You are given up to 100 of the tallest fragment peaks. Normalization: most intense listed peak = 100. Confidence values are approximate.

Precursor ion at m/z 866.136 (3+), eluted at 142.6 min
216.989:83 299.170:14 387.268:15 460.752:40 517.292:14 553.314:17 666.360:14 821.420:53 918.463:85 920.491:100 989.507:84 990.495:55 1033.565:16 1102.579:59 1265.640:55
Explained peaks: 387.268 (y3), 918.463 (y8), 989.507 (y9), 1102.579 (y10), 1265.640 (y11), 821.420 (b8), 920.491 (b9), 460.752 (b9²⁺), 1033.565 (b10), 517.292 (b10²⁺), 666.360 (b13²⁺), 299.170 (int LNA)
Matches:
- HNVLNATAVIANLYIAGVEMDLVR | 90%
Molecular formula: C115H190N32O34S | Theoretical neutral mass: 2595.3843 Da | Explained intensity: 78% | Backbone bonds with an ion: 8 of 23 | Order taken from the database: H1-A8, A11-L13, G17-D21, L22-R24

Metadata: Biological source: Streptococcus mutans serotype C. Sample conditions: material: cytoplasmic membrane; medium: Terleckyj defined medium; genotype: sfp deletion. The proteins were cleaved with trypsin. Tandem mass spectra were obtained on Q Exactive HF.